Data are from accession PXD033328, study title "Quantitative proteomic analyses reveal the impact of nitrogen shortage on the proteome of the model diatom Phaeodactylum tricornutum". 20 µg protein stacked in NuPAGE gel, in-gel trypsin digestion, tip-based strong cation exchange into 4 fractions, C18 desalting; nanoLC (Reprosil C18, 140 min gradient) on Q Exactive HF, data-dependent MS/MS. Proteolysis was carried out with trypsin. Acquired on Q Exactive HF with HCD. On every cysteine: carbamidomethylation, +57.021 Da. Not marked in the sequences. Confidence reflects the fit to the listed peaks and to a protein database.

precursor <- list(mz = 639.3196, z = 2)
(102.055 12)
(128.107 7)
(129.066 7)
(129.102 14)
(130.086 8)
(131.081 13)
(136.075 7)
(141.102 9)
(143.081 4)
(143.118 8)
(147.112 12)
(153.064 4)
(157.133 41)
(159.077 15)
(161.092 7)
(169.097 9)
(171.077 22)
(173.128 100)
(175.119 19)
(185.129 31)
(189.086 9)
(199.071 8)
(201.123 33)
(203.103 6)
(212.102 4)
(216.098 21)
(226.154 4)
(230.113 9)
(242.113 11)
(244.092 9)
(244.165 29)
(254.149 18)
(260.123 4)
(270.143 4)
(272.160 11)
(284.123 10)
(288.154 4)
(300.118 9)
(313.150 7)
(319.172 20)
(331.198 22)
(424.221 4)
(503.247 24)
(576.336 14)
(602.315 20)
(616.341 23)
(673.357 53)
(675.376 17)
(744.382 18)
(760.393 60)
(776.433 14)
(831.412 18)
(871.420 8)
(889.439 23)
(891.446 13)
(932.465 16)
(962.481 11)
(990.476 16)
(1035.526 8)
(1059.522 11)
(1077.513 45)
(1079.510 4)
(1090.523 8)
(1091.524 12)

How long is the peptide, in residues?
13 amino acid residues.

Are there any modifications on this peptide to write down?
No, nothing to report.

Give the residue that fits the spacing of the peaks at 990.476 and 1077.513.
With a residue mass of 87.032, serine (S) matches the gap of 87.037.

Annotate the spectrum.
y1 (175.12) | y3 (319.17) | y6 (616.34) | y7 (673.36) | y8 (760.39) | y9 (889.44) | y10 (990.48) | y11 (1077.51) | b2 (201.12) | b3 (288.15) | y9-H2O (871.42) | b3-H2O (270.14) | a2 (173.13) | internal ST-CO (161.09) | internal ST-H2O (171.08) | internal ST (189.09) | internal SGP (242.11) | E immonium (102.06)

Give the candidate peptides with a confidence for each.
{"SISTESGPTVSGR": 0.99}

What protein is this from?
CHORD domain-containing protein (PTTT1_LOCUS38897, A0A8J9TTU7), residues 65 to 77.

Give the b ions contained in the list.
b2 and b3.